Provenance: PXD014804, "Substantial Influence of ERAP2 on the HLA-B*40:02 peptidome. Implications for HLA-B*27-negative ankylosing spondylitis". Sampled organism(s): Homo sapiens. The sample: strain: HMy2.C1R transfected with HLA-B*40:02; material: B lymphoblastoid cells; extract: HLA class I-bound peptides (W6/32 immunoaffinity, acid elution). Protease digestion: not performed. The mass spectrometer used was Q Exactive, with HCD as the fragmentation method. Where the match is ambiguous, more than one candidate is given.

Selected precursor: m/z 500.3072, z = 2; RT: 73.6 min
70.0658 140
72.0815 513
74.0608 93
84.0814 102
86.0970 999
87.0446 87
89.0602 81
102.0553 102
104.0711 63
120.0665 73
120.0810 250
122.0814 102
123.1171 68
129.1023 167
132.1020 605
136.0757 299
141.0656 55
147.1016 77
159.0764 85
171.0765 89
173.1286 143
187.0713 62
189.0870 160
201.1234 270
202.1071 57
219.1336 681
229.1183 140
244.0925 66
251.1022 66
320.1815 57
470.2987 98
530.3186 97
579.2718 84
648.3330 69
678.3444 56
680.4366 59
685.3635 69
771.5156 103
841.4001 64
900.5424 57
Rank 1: VEKLPITSL (firm, 99%)
Molecular formula: C46H82N10O14
Error: -1.3 ppm
Intensity explained: 66%
Backbone bonds with an ion: 6 of 8
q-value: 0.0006
Protein match: Phosphatidylinositol-3,5-bisphosphate 3-phosphatase MTMR8 (MTMR8, Q96EF0)
Taxon: Homo sapiens
Residues the ladder does not order: K3-L4, P5-I6
Annotation:
70.0658 140 imm. P
72.0815 513 imm. V
74.0608 93 imm. T
84.0814 102 imm. K-NH3
86.0970 999 imm. L/I
87.0446 87 unassigned
89.0602 81 unassigned
102.0553 102 imm. E
104.0711 63 unassigned
120.0665 73 unassigned
120.0810 250 unassigned
122.0814 102 unassigned
123.1171 68 unassigned
129.1023 167 unassigned
132.1020 605 y1
136.0757 299 unassigned
141.0656 55 unassigned
147.1016 77 unassigned
159.0764 85 unassigned
171.0765 89 int. TS-H2O
173.1286 143 unassigned
187.0713 62 unassigned
189.0870 160 int. TS
201.1234 270 a2
202.1071 57 unassigned
219.1336 681 y2
229.1183 140 b2
244.0925 66 unassigned
251.1022 66 unassigned
320.1815 57 y3
470.2987 98 b4
530.3186 97 y5
579.2718 84 unassigned
648.3330 69 unassigned
678.3444 56 unassigned
680.4366 59 b6
685.3635 69 unassigned
771.5156 103 unassigned
841.4001 64 unassigned
900.5424 57 y8